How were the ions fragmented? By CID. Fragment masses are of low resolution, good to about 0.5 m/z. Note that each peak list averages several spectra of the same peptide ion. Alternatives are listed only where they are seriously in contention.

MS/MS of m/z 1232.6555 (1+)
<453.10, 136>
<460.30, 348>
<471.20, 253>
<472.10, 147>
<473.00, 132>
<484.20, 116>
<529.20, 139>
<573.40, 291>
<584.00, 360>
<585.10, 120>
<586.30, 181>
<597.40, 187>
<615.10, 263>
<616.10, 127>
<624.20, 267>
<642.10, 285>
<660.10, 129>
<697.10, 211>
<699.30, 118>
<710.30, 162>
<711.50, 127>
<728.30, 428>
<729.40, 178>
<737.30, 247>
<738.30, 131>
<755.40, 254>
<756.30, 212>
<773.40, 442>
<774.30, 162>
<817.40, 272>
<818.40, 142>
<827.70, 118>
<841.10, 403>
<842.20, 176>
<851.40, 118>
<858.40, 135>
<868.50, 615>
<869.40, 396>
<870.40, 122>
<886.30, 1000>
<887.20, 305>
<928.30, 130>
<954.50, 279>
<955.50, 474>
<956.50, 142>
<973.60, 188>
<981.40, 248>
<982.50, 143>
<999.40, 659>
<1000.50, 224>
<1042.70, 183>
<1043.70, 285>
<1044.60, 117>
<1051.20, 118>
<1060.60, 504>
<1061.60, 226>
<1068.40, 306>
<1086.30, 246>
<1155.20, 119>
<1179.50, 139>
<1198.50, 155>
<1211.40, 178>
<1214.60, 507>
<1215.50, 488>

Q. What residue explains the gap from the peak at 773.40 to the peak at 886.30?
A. Here the gap is 112.90, a match for leucine or isoleucine (L/I) with its residue mass of 113.08.

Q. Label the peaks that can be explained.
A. 460.30 = y4, 529.20 = b5-H2O, 573.40 = y5, 642.10 = b6-H2O, 755.40 = b7-H2O, 773.40 = b7, 774.30 = b7 isotope, 817.40 = y7, 818.40 = y7 isotope, 858.40 = a8, 868.50 = b8-H2O, 869.40 = b8-H2O isotope, 886.30 = b8, 887.20 = b8 isotope, 981.40 = b9-H2O, 982.50 = b9-H2O isotope, 999.40 = b9, 1000.50 = b9 isotope, 1060.60 = y9, 1061.60 = y9 isotope, 1068.40 = b10-H2O, 1214.60 = prec-H2O

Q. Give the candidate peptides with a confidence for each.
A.
- GDQDMILLLSK (0.99)

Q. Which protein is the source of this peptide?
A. Fumarate and nitrate reduction regulatory protein (fnr, P0A9E5), residues 153 to 163.

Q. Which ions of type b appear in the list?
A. b7, b8 and b9.

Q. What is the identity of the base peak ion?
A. m/z 886.30 is b8: the first 8 residues (GDQDMILL), charge 1+.